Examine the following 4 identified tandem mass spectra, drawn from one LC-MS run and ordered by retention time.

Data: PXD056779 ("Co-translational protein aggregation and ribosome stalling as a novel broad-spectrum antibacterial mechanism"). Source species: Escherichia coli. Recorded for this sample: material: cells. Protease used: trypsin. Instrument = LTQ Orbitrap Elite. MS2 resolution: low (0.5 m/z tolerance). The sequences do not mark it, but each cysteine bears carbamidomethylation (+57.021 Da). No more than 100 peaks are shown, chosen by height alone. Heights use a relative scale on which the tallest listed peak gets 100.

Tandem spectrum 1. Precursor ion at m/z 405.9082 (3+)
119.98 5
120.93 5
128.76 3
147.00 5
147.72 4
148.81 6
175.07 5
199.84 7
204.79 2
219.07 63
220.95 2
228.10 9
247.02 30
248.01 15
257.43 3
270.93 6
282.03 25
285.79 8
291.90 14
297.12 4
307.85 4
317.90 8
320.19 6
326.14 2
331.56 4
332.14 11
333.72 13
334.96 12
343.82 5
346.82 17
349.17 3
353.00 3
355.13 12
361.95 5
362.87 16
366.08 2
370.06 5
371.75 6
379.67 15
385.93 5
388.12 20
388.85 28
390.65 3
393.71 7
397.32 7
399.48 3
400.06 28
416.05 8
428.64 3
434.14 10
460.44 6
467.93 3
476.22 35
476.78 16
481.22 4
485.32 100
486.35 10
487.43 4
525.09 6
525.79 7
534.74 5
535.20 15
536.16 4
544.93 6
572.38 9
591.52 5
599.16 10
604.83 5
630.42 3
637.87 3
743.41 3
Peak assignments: 147.00 y1+ | 285.79 y7+++ | 400.06 precursor-H2O+++ | 476.22 y4+ | 535.20 y9++ or b9++
Assignment: FLTLHKLSEK
Probability: 0.90
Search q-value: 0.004; From protein: DUF262 domain-containing protein (Z5950, A0A9Q6ZVW8); Organism: Escherichia coli

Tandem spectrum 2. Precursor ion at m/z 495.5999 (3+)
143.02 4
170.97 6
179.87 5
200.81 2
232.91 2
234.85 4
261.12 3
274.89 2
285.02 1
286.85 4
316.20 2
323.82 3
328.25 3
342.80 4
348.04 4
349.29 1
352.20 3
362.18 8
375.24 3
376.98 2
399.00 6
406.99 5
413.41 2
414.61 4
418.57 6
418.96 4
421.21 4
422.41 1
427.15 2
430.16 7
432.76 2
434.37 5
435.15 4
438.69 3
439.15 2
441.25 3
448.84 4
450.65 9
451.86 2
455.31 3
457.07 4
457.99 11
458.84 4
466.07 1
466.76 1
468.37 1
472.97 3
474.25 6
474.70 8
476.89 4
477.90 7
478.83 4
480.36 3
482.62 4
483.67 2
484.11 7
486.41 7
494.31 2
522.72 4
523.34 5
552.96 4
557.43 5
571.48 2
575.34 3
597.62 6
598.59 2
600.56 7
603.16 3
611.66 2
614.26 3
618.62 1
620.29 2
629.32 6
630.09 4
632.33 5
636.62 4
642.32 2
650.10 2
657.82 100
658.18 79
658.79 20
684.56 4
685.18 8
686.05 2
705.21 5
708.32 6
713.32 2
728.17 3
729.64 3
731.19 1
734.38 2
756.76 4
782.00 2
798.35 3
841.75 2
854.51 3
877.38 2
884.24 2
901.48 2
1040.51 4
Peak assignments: 362.18 b8-H2O++ or b8-NH3++ | 474.70 b10++ | 657.82 y13++
Assignment: AVGGQITLHAFDAGK
Probability: 0.98
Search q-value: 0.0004; From protein: Lipophilic envelope-spanning tunnel protein B (letB, P76272); Organism: Escherichia coli

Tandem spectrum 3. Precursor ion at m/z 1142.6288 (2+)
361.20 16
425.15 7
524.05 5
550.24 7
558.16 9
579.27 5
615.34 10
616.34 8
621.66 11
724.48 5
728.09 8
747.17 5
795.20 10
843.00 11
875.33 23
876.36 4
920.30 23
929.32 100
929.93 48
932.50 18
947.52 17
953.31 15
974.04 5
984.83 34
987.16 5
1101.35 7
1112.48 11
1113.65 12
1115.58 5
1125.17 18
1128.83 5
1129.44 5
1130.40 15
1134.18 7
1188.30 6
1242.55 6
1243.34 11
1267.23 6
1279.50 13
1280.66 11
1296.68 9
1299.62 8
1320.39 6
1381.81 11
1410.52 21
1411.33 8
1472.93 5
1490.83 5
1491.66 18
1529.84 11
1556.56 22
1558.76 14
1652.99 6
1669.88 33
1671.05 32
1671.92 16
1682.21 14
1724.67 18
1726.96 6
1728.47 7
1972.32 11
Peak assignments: 558.16 y6+ | 615.34 y7+ | 728.09 y8+ | 795.20 b8+ | 875.33 y9+ or b9-NH3+ | 929.32 y18++ | 1279.50 y13+ or b13-NH3+ | 1296.68 b13+ | 1556.56 b15+ | 1669.88 b16+ | 1671.05 b16+ isotope | 1726.96 b17+
Assignment: AGLADPNRPIGSFLFLGPTGVGK
Probability: 0.90
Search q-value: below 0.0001; From protein: Chaperone protein ClpB (clpB, P63285); Organism: Escherichia coli

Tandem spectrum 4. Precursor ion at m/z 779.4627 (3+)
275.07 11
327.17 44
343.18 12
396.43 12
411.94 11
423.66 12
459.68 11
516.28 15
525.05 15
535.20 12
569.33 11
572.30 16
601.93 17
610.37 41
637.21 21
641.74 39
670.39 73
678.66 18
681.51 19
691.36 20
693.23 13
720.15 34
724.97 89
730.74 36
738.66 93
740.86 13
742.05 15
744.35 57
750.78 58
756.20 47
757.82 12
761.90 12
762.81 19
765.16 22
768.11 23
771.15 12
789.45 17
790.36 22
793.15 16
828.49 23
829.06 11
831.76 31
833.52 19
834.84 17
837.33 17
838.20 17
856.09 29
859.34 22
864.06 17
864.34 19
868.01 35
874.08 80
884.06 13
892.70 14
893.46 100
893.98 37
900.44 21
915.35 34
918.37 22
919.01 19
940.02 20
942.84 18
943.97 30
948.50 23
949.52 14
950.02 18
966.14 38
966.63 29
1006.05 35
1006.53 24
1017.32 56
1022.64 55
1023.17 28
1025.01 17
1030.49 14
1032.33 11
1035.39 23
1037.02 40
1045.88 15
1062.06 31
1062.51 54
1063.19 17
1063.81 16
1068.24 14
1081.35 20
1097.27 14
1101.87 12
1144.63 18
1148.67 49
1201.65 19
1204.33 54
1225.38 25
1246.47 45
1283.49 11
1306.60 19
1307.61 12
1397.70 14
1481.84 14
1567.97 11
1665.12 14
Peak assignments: 275.07 y3+ | 327.17 b3+ | 610.37 b6+ | 681.51 b7+ | 693.23 y14++ | 738.66 b8+ | 789.45 y8+ | 828.49 y17++ | 864.34 y18++ | 892.70 y19++ | 900.44 y9-NH3+ | 940.02 b19++ or y20-H2O++ | 966.14 b20-H2O++ | 1006.05 y21++ | 1022.64 b21-H2O++ | 1030.49 y10+ | 1062.51 y22++ | 1306.60 b14+ | 1307.61 b14+ isotope
Assignment: NVIIIGAGTIGLLAIQCAVALGAK
Probability: 0.99
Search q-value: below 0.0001; From protein: Galactitol 1-phosphate 5-dehydrogenase (gatD, P0A9S4); Organism: Escherichia coli